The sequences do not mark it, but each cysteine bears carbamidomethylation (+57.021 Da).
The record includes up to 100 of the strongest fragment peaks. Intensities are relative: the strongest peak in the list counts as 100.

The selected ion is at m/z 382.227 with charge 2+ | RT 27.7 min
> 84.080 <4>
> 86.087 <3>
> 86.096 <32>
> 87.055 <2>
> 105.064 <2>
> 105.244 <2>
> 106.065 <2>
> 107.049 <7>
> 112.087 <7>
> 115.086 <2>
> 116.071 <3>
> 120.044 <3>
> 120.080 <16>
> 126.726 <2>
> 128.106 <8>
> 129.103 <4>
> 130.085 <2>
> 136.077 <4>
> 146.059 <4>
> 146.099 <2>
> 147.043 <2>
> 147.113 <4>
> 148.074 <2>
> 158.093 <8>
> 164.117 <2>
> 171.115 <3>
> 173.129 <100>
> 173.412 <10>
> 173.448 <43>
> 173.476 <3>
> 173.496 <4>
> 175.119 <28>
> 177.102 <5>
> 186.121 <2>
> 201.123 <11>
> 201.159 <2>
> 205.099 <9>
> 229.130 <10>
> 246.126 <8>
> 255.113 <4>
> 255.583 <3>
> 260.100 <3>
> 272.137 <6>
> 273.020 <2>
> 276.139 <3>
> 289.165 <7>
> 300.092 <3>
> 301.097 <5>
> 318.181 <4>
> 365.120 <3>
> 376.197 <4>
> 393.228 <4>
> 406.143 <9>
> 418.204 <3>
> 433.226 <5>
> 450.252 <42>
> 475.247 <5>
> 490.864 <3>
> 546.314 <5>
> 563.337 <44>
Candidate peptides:
- SIIGFAR (0.80)
- something else (0.20)
Ions assigned:
* 86.096 = Imm-L/I
* 112.087 = Imm-R-NH3
* 120.080 = Imm-F
* 158.093 = y(1)-NH3
* 171.115 = internal-IG
* 173.129 = a(2)
* 175.119 = y(1)
* 177.102 = internal-GF-CO
* 201.123 = b(2)
* 205.099 = internal-GF
* 229.130 = y(2)-NH3
* 276.139 = internal-GFA
* 376.197 = y(3)-NH3
* 393.228 = y(3)
* 433.226 = y(4)-NH3
* 450.252 = y(4)
* 546.314 = y(5)-NH3
* 563.337 = y(5)

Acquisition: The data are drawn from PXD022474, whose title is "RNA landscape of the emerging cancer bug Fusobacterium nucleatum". organism=Fusobacterium nucleatum subsp. nucleatum ATCC 23726. Proteins alkylated, acetone precipitated and trypsin digested; peptides desalted and analysed by nano LC-MS/MS on an Orbitrap Fusion with PicoView ion source. Recorded for this sample: strain: ATCC 23726. Proteins were proteolysed with trypsin. Spectra from Orbitrap Fusion, fragmentation method HCD.